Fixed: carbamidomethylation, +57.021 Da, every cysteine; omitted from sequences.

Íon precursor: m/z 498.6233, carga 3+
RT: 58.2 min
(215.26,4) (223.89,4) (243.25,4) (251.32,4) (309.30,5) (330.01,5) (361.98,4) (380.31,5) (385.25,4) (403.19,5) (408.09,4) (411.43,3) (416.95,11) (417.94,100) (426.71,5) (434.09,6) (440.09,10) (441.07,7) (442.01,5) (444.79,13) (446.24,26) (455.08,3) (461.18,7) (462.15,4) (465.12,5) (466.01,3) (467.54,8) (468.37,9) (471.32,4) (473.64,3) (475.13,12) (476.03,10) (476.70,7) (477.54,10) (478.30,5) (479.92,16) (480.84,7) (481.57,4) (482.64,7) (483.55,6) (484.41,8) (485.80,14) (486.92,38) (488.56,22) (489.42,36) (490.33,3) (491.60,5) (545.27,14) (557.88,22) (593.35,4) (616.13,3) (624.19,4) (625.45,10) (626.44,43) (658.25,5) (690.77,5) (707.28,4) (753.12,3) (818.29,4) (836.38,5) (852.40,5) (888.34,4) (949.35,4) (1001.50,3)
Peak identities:
309.30	y2 +QR(+6)
446.24	y3 +H
545.27	y4 +V
444.79	y7++ +TEL
1001.50	y8 +I
557.88	y9++ +L
626.44	y10++ +H
417.94	y10+++
243.25	b2 +LE
380.31	b3 +H
707.28	b6 +LIT
836.38	b7 +E
593.35	b10++ +LVH
475.13	b8++ or b4-H2O
Proposed peptide: LEHLITELVHQR(+6) (99%)
Precursor mass error: +1.6 ppm
Intensity explained: 41%
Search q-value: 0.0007
Protein: Cytoplasmic dynein 1 heavy chain 1 (Dync1h1, Q9JHU4)
Protein positions: 1806-1817
Organism: Mus musculus
Precursor neutral mass: 1492.848 Da
Order not fixed by the main ion series: L1-E2, Q11-R12

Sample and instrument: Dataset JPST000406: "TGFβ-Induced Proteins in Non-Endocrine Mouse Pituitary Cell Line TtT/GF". Material from Mus musculus was analysed. For digestion, trypsin was used. Mass spectrometer: LTQ Orbitrap. Fragment m/z values are accurate only to about 0.5.